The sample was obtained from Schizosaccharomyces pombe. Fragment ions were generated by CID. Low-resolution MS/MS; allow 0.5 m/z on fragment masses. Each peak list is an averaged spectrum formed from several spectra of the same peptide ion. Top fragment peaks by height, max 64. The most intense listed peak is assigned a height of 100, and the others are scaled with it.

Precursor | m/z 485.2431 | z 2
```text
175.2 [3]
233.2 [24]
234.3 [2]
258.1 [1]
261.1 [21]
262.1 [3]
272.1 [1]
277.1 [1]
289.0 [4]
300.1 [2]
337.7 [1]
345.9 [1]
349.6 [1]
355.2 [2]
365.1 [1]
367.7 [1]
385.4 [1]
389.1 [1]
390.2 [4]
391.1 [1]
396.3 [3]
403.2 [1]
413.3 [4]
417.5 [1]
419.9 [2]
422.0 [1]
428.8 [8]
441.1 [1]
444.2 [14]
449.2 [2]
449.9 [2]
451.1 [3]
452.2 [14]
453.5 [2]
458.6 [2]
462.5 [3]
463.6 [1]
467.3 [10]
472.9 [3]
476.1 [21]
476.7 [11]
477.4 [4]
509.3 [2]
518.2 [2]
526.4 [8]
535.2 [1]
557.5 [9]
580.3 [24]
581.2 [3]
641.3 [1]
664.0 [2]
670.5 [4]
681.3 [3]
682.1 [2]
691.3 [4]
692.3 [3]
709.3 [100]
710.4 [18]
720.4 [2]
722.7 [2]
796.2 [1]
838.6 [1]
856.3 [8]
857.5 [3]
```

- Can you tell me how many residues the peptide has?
  7 residues.

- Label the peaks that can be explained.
  y1: 175.2
y2: 289.0
y3: 452.2
y4: 580.3
y5: 709.3
y6: 856.3
y6(2+): 428.8
b2: 261.1
b3: 390.2
b4: 518.2
b5: 681.3
y5-18: 691.3
a2: 233.2
prec-18(2+): 476.1
b3 M+1: 391.1
y4 M+1: 581.2
y5 M+1: 710.4

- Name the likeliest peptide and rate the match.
  1. IFEQYNR (99%)

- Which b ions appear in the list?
  b2, b3, b4 and b5.

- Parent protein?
  Probable nucleoporin C890.06 (SPAC890.06, Q9URX8), residues 74 to 80.

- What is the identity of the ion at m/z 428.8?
  m/z 428.8 is due to y6(2+), that is, the last 6 residues (FEQYNR), charge 2+.